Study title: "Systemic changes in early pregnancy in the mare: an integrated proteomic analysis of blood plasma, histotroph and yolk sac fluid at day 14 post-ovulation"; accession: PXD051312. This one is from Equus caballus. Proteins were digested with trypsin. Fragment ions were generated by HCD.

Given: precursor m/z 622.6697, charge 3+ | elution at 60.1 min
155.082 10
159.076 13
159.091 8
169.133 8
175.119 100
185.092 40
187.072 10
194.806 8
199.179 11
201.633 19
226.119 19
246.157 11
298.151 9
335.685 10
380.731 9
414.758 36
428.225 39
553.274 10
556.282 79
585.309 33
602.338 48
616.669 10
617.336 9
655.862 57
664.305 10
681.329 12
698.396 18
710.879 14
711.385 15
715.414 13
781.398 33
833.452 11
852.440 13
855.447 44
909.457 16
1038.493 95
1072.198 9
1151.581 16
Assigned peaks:
mz,ion
159.08,internal AS
175.12,y1
185.09,b2
187.07,internal GE
201.63,y3^2
226.12,internal QP
414.76,y7^2
428.23,b4
556.28,b5
585.31,y5-NH3
602.34,y5
616.67,precursor-H2O^3
655.86,y12^2
698.40,y6-NH3
710.88,y13-H2O^2
711.39,y13-NH3^2
715.41,y6
781.40,b7
852.44,b8
909.46,b9
1038.49,b10
1151.58,b11
Assignment: [Acetyl]-AASRQPQAGELLAEARR
Chance of being right: 99%
PTMs: acetylation on the N-terminus
Molecular formula: C77H132N28O26
Calculated monoisotopic mass: 1864.9868 Da
Backbone bonds with an ion: 11 of 16
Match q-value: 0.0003
Protein match: Galactokinase 1 (GALK1, F7DHW2)
Precursor neutral mass: 1864.987 Da